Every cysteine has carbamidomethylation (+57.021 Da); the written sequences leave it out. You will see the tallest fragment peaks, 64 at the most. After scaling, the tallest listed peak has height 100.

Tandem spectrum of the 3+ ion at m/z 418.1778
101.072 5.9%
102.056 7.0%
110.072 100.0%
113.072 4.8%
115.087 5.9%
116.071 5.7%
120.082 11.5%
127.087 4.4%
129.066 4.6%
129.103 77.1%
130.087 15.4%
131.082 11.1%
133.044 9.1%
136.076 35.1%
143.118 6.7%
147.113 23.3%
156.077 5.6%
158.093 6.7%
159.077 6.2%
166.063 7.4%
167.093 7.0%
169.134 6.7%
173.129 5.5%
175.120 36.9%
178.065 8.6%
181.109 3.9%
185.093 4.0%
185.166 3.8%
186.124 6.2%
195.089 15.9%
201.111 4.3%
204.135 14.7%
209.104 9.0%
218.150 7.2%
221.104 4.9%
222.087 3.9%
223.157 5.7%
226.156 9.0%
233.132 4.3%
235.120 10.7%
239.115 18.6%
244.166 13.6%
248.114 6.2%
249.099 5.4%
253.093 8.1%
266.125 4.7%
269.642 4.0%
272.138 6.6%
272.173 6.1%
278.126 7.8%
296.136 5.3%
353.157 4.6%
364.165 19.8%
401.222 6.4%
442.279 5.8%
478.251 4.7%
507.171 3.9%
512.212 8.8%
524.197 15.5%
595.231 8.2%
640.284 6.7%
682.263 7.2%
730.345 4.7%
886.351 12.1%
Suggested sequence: ASAHGFSACCGK - 0.99
PTMs: only the fixed ones | Elemental formula: C50H77N17O17S2 | Precursor error: -0.7 ppm | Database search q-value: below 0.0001 | Organism: Neurospora crassa | Residues whose order the peaks leave open: A1-S2, G5-F6
Matched peaks: [(110.072, "immonium H"), (120.082, "immonium F"), (129.103, "y1-H2O"), (130.087, "y1-NH3"), (131.082, "a2"), (133.044, "immonium C(cam)"), (147.113, "y1"), (159.077, "b2"), (186.124, "y2-H2O"), (204.135, "y2"), (266.125, "int AHG"), (278.126, "int SAH-H2O"), (296.136, "int SAH"), (353.157, "int SAHG"), (364.165, "y3"), (507.171, "y4-NH3"), (512.212, "y9++"), (524.197, "y4"), (595.231, "y5"), (640.284, "b7-H2O"), (682.263, "y6"), (886.351, "y8")]

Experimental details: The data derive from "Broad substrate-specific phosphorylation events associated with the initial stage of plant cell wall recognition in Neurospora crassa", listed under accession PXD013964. Taxon: Neurospora crassa. Experimental condition: strain: FGSC 2489; genotype: wild type; medium: Vogel's salts, pre-grown on 2% sucrose; treatment: cellobiose; dose: 0.5%; time: 2 minute. enzyme=trypsin. Run on Q Exactive.